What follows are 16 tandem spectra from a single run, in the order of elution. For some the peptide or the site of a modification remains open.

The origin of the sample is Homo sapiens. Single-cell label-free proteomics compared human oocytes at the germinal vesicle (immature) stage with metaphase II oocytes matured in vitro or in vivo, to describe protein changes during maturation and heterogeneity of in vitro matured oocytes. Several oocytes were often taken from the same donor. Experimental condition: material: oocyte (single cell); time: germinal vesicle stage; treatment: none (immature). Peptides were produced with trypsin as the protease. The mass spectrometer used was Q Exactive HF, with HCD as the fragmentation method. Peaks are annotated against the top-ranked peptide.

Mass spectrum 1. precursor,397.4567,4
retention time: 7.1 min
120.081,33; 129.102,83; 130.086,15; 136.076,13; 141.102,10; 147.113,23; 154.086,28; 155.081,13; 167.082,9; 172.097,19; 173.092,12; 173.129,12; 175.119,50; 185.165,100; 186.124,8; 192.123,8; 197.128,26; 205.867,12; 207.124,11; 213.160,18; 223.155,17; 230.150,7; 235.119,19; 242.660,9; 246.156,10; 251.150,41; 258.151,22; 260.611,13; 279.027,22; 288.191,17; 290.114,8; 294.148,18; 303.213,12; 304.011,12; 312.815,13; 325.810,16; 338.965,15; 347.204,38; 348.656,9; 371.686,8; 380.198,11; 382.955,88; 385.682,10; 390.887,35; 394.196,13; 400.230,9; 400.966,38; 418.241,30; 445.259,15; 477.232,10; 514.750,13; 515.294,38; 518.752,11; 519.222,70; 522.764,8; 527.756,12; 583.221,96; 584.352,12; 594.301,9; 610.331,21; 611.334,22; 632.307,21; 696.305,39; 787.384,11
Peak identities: 175.119 y_1; 515.294 y_5; 347.204 y_3; 418.241 y_4; 258.151 y_5^2+; 394.196 b_7^2+; 527.756 b_10-H2O^2+; 787.384 b_7; 246.156 y_2; 385.682 b_7-NH3^2+; 477.232 b_9-H2O^2+; 400.230 y_4-H2O
Shortlist:
#1 KATDHPHPSTPATAR (fairly high)
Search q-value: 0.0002

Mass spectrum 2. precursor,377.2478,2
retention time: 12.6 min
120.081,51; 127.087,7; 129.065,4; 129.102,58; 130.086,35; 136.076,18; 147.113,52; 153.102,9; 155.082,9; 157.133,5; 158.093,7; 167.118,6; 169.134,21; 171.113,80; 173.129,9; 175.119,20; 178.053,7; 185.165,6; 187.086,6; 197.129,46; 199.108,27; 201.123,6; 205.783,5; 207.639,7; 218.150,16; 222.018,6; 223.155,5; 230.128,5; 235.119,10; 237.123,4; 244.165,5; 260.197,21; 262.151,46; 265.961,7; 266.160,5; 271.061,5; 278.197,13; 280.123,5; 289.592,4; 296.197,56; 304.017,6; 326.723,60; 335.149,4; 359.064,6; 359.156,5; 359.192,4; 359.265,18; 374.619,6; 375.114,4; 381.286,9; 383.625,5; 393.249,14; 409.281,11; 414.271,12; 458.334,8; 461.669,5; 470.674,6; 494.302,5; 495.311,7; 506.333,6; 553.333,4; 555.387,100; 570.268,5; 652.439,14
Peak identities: 555.387 y_5; 171.113 a_2; 326.723 y_6^2+; 129.102 y_1-H2O; 296.197 internal PVV; 147.113 y_1; 197.129 internal PV; 130.086 y_1-NH3; 199.108 b_2; 260.197 y_2; 169.134 internal PV-CO; 359.265 y_3; 393.249 internal PPVV; 652.439 y_6; 278.197 y_5^2+; 409.281 internal PVVI; 458.334 y_4; 506.333 internal PPVVI; 494.302 b_5
Shortlist:
#1 TPPVVIK (high)
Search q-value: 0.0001

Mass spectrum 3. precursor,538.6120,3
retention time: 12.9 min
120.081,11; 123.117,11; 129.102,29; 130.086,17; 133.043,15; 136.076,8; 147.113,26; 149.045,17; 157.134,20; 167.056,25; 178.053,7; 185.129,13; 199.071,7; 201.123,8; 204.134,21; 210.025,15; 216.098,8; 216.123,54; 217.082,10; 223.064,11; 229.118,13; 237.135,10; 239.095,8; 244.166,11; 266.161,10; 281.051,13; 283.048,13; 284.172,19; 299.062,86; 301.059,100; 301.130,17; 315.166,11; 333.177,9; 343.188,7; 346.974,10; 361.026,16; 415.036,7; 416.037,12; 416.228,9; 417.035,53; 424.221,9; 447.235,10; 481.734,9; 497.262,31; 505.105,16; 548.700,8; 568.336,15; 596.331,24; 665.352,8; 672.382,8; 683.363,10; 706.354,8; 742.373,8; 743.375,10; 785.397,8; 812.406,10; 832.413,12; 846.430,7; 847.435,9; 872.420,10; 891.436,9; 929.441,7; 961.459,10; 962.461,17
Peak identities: 497.262 b_4; 129.102 y_1-H2O; 147.113 y_1; 596.331 b_5; 284.172 y_2; 130.086 y_1-NH3; 568.336 a_5; 812.406 b_7; 266.161 y_2-H2O; 683.363 b_6; 447.235 y_3; 333.177 b_6-H2O^2+; 785.397 y_6-NH3; 136.076 Imm-Y; 665.352 b_6-H2O; 343.188 b_2
Shortlist:
#1 RWPGVSEQQVYHK (high)
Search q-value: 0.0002

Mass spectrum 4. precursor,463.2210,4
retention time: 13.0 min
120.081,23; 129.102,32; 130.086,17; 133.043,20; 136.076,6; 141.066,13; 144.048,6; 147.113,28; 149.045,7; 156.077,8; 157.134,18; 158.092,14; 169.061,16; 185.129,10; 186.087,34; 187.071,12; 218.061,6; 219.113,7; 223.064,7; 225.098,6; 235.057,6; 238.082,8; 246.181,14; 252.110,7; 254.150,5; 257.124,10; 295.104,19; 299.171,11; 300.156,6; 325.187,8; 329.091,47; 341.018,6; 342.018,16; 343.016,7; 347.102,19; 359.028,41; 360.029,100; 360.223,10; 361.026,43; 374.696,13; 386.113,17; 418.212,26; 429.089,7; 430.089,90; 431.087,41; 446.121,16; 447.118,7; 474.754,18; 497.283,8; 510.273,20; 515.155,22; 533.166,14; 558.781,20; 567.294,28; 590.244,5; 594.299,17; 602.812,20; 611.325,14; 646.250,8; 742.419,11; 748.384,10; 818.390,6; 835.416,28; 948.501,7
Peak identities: 329.091 b_3-H2O; 129.102 y_1-H2O; 567.294 y_10^2+; 147.113 y_1; 835.416 y_7; 418.212 y_7^2+; 515.155 b_5-H2O; 510.273 y_9^2+; 602.812 y_11^2+; 133.043 Imm-C(cam); 558.781 y_10-NH3^2+; 347.102 b_3; 474.754 y_8^2+; 130.086 y_1-NH3; 594.299 y_5-NH3; 386.113 b_4-H2O; 169.061 b_2-H2O; 611.325 y_5; 533.166 b_5; 246.181 y_2; 374.696 y_6^2+; 187.071 b_2; 299.171 internal LAN; 257.124 internal ANA; 360.223 y_3; 748.384 y_6; 497.283 y_4; 646.250 b_6; 948.501 y_8; 300.156 internal GEL; 818.390 y_7-NH3
Shortlist:
#1 EGC(cam)GELANALSHNHNVK (high)
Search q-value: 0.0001

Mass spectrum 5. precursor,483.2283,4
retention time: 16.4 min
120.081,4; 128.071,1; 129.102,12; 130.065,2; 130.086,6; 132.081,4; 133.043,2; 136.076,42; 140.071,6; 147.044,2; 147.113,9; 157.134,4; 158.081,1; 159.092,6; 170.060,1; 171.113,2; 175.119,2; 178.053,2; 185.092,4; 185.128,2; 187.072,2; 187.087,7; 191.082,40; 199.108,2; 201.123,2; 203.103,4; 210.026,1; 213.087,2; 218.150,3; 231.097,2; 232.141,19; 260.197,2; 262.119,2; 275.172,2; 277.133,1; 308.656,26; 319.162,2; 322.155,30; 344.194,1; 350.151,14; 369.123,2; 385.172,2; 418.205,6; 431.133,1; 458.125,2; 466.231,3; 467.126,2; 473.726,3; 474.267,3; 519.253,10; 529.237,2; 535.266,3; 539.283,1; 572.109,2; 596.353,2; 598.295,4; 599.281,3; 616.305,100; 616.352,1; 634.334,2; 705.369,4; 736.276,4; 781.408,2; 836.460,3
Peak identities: -
Shortlist: not identified

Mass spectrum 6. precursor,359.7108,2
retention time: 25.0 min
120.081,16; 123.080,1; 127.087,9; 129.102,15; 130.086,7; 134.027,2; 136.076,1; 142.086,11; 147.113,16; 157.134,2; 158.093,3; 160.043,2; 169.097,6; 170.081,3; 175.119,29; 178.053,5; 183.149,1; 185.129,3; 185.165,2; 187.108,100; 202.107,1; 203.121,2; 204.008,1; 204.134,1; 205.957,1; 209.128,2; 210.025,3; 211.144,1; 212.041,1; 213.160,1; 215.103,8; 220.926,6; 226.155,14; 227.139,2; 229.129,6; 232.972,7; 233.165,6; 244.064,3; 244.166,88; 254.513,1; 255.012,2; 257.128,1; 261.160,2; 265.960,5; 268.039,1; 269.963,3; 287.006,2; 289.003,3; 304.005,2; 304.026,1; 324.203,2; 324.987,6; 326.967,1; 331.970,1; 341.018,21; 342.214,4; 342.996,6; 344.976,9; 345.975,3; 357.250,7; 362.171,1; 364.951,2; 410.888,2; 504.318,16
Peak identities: -
Shortlist: no peptide assigned

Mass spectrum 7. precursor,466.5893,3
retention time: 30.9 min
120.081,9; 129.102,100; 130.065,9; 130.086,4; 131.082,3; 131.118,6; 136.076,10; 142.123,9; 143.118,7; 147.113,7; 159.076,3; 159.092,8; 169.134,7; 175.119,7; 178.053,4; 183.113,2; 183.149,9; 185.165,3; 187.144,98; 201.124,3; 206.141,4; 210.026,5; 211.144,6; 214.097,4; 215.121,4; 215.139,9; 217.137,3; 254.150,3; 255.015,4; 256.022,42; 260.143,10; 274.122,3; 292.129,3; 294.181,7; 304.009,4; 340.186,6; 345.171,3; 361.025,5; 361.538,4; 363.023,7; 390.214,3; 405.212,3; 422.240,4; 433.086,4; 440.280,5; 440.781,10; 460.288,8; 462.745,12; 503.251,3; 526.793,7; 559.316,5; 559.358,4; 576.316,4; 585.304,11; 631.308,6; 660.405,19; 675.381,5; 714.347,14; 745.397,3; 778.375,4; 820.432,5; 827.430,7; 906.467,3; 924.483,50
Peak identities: 129.102 y_1-H2O; 187.144 a_2; 924.483 y_7; 714.347 y_5; 462.745 y_7^2+; 585.304 y_4; 136.076 Imm-Y; 120.081 Imm-F; 215.139 b_2; 827.430 y_6; 294.181 y_2; 147.113 y_1; 526.793 y_8^2+; 340.186 internal PLE; 631.308 internal PLEYQ; 130.086 y_1-NH3; 778.375 internal PLEYQF; 422.240 y_3; 405.212 y_3-NH3; 906.467 y_7-H2O; 503.251 internal PLEY
Shortlist:
#1 TIMKPLEYQFK (high)
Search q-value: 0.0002

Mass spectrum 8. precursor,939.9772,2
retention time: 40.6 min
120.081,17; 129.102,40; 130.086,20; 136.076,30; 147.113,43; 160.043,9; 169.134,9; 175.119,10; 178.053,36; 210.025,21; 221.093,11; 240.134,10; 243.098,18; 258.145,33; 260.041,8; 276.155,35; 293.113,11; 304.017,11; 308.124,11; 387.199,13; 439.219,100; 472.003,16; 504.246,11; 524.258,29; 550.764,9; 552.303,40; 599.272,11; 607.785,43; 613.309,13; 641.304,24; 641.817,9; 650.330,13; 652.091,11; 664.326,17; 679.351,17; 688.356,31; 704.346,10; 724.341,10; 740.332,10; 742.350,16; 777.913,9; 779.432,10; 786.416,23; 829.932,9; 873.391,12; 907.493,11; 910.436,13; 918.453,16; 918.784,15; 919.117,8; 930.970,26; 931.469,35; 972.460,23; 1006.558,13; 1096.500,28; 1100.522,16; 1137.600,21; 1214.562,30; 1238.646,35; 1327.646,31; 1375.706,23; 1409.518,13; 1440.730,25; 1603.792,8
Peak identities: 439.219 y_3; 147.113 y_1; 607.785 b_11^2+; 552.303 y_4; 129.102 y_1-H2O; 1238.646 y_10; 276.155 y_2; 931.469 parent-NH3^2+; 258.145 y_2-H2O; 688.356 y_11^2+; 1327.646 b_12; 136.076 Imm-Y; 1214.562 b_11; 930.970 parent-H2O^2+; 1440.730 b_13; 641.304 b_6; 786.416 y_13^2+; 972.460 b_9; 1375.706 y_11; 1137.600 y_9; 130.086 y_1-NH3; 664.326 b_12^2+; 679.351 y_11-H2O^2+; 1100.522 b_10; 742.350 b_7; 1006.558 y_8; 613.309 a_6; 873.391 b_8; 308.124 b_3; 599.272 b_11-NH3^2+; 221.093 b_2; 504.246 b_5; 293.113 internal YE; 907.493 y_7; 724.341 b_7-H2O; 779.432 y_6; 550.764 b_10^2+; 829.932 y_14^2+; 1603.792 b_14
Shortlist:
#1 YGSPVHTMVQNIIYEK (high)
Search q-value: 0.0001

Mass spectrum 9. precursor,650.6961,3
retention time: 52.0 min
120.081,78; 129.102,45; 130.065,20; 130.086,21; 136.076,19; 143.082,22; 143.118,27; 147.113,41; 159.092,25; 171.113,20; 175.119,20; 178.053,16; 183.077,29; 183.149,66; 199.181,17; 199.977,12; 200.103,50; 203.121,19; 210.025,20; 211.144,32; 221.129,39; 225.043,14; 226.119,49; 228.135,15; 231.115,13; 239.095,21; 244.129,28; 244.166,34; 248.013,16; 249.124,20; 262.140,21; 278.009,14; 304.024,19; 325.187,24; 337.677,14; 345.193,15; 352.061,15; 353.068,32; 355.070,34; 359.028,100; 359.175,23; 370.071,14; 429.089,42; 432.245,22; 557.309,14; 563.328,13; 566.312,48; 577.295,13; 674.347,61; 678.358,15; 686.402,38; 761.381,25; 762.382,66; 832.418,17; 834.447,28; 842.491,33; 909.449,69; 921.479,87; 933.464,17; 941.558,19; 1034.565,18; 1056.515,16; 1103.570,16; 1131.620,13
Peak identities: 674.347 y_8; 200.103 b_2; 129.102 y_1-H2O; 147.113 y_1; 183.077 b_2-NH3; 761.381 y_9; 130.086 y_1-NH3; 832.418 y_10; 933.464 y_11; 1103.570 y_13; 337.677 y_8^2+; 577.295 y_7
Shortlist:
#1 AQPLPQVLGLTASPGTGGASK (fairly high)
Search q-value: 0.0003
Looks chimeric with: AATFFGC(cam)IGIDK, charge 2, m/z 650.33; its peaks: 143.082 b_2; 244.129 b_3; 262.140 y_2; 432.245 y_4; 762.382 y_7; 909.449 y_8; 1056.515 y_9

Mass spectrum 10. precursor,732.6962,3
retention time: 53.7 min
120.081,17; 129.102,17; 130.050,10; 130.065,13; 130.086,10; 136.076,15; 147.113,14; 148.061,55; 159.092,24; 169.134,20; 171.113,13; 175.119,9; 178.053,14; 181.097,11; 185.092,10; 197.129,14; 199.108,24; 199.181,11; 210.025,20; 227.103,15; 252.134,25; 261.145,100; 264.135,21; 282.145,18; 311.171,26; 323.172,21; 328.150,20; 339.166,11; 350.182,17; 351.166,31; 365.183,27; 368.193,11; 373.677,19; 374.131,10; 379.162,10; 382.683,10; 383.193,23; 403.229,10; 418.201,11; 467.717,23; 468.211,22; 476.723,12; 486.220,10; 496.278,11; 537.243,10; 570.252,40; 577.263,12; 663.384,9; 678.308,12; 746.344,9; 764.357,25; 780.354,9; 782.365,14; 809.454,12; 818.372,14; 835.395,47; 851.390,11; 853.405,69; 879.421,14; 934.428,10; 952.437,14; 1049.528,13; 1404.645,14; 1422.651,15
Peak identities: 261.145 y_2; 853.405 b_9; 148.061 y_1; 835.395 b_9-H2O; 570.252 internal PVNSGD; 351.166 b_4-NH3; 311.171 internal PVN; 764.357 b_8-H2O; 328.150 internal PET; 350.182 b_4-H2O; 1422.651 b_15; 1404.645 b_15-H2O; 782.365 b_8; 1049.528 b_11; 678.308 b_7-NH3; 577.263 b_6-NH3; 368.193 b_4; 130.050 y_1-H2O; 374.131 internal NSGD; 486.220 internal PETSA
Shortlist:
#1 QPAAPETSAPVNSGDPTTTILE (fairly high)
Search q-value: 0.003

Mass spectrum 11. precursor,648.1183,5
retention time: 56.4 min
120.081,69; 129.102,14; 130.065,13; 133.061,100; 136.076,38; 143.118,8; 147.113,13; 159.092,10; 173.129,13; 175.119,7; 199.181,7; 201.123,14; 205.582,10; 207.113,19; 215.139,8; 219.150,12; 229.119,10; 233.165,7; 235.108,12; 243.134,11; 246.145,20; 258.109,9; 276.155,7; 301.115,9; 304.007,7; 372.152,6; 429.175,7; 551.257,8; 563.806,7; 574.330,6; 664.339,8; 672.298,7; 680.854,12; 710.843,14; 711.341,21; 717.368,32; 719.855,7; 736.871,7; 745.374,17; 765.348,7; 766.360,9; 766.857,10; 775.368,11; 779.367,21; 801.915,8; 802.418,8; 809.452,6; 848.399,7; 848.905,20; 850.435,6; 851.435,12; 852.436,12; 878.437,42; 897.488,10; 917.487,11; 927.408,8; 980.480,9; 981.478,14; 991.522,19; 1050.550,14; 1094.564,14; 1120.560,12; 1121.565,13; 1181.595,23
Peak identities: 120.081 Imm-F; 136.076 Imm-Y; 207.113 a_2; 745.374 y_13^2+; 680.854 y_12^2+; 235.108 b_2; 897.488 y_8; 802.418 y_14^2+ iso1; 801.915 y_14^2+; 175.119 y_1; 563.806 y_10^2+
Shortlist:
#1 AYAANSHQGQMLAQYIESFTQGSIEAHKR (fairly high)
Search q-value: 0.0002

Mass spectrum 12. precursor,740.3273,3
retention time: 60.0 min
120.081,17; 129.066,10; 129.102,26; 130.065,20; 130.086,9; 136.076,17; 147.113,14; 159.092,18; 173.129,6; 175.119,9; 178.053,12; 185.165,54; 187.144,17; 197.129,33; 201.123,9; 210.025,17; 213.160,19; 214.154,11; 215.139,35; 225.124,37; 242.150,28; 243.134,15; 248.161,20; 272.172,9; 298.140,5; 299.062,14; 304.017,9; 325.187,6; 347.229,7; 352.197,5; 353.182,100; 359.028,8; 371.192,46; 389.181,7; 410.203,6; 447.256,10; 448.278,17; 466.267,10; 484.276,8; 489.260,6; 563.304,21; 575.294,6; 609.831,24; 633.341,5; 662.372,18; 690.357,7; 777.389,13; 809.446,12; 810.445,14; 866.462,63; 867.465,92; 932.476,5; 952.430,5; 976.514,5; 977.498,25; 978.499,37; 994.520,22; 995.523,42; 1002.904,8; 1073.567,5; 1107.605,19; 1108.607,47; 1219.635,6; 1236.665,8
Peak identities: -
Shortlist: none found
Part of the spectrum fits: ELQLQGFVDTVTK, charge 2, m/z 739.40; its peaks: 147.113 y_1; 243.134 b_2; 248.161 y_2; 347.229 y_3; 371.192 b_3; 448.278 y_4; 484.276 b_4; 563.304 y_5; 662.372 y_6; 809.446 y_7; 866.462 y_8; 994.520 y_9; 1107.605 y_10

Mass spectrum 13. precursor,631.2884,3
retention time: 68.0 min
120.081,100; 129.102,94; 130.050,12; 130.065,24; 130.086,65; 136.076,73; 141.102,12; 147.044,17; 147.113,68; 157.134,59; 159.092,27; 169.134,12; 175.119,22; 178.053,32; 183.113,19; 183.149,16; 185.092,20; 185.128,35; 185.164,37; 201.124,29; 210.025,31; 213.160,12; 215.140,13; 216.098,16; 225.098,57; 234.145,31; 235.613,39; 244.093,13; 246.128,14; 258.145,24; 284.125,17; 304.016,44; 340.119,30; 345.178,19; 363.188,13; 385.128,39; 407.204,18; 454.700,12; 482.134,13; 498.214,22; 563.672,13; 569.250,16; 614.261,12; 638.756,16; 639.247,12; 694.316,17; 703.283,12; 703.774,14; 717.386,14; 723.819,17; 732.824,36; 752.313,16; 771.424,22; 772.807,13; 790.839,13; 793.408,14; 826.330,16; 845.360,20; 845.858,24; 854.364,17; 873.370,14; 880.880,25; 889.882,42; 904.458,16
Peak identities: -
Shortlist: not identified

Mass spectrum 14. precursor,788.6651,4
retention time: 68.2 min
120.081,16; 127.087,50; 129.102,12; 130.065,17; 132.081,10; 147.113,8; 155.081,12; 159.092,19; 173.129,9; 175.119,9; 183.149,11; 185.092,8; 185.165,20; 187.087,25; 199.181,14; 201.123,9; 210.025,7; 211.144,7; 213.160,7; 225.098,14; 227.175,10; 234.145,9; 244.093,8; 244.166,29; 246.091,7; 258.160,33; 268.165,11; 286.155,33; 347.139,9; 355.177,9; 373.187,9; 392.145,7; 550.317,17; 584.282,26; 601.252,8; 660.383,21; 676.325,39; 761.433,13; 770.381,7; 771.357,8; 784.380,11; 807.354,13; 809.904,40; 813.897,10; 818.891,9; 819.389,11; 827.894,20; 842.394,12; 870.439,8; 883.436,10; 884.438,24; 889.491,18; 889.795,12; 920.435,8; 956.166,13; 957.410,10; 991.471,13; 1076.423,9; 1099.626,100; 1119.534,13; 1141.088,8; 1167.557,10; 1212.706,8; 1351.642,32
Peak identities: 1099.626 y_10; 286.155 b_2; 258.160 a_2; 660.383 y_6; 159.092 Imm-W; 889.491 y_8; 550.317 y_10^2+; 120.081 Imm-F; 761.433 y_7; 956.166 y_26^3+; 175.119 y_1; 355.177 b_3-H2O; 373.187 b_3; 1141.088 y_20^2+; 1212.706 y_11
Shortlist:
#1 VWSLTGQVAEDRFPESHLPIQTPGAFLR (fairly high)
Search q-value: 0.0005

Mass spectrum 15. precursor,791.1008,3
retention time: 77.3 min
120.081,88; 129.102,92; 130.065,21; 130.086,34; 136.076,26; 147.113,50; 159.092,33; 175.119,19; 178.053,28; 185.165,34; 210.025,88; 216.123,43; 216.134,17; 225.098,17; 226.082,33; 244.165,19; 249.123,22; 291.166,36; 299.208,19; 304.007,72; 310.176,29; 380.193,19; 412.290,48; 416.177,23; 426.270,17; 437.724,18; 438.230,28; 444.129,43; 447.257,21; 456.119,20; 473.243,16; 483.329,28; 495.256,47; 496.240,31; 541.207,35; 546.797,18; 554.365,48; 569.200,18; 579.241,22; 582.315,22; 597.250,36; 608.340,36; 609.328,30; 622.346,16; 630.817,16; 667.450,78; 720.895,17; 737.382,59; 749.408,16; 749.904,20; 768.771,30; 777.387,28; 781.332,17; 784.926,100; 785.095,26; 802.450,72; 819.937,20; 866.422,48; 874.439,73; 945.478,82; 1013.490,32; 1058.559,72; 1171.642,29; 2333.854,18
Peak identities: -
Shortlist: no peptide assigned

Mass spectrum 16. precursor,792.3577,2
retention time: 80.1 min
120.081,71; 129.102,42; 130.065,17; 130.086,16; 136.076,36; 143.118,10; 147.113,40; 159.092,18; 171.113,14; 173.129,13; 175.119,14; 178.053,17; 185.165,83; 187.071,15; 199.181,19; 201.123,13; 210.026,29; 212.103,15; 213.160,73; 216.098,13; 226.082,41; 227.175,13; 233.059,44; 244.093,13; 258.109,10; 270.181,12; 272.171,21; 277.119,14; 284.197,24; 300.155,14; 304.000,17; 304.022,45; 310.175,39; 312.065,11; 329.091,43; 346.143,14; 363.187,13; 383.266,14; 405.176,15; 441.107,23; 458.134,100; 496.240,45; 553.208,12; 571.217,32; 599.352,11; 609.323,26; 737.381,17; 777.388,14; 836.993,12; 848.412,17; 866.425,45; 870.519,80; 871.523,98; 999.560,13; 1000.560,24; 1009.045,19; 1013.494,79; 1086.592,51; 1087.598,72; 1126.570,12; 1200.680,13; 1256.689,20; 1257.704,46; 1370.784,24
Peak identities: -
Shortlist: not identified